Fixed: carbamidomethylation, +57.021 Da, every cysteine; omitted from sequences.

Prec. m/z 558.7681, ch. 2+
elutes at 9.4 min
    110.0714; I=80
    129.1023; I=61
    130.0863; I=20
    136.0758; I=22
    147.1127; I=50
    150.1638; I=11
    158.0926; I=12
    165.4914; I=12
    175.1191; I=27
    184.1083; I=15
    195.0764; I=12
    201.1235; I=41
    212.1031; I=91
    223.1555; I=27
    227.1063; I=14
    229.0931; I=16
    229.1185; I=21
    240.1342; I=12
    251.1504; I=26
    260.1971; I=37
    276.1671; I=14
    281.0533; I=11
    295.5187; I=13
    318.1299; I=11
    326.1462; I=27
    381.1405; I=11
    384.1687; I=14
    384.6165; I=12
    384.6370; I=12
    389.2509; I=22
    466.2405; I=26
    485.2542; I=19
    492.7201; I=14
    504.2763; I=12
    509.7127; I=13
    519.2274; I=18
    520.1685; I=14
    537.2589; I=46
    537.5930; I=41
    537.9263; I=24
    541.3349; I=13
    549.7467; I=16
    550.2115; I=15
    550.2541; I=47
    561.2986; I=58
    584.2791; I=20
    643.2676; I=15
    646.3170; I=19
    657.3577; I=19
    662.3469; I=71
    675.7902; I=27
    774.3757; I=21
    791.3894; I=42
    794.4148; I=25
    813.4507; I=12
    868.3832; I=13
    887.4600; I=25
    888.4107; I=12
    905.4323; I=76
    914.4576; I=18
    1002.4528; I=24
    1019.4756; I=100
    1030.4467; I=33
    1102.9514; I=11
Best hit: PNNETGDITR
Conf.: 0.99
Mods: none | Chemical formula: C44H73N15O19 | Intensity explained: 39% | Taxon: Homo sapiens | Precursor neutral mass: 1115.522 Da | Order not fixed by the main ion series: none
Annotated peaks: 1019.48 = y9 | 212.10 = b2 | 905.43 = y8 | 662.35 = y6 | 561.30 = y5 | 550.25 = precursor-NH3^2 | 791.39 = y7 | 326.15 = b3 | 175.12 = y1 | 1002.45 = y9-NH3 | 389.25 = y3 | 184.11 = a2 | 276.17 = y2 | 195.08 = b2-NH3 | 888.41 = y8-NH3 | 158.09 = y1-NH3 | 504.28 = y4

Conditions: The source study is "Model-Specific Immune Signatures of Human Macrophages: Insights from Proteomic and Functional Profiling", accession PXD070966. This one is from Homo sapiens. The sample: material: PBMC-derived macrophages; treatment: IFN-gamma; dose: 10 ng/mL; time: 48 h; medium: RPMI-1640 with 5% human serum and M-CSF. Peptides were produced with trypsin as the protease. Which instrument and fragmentation? Orbitrap Exploris 480 and HCD.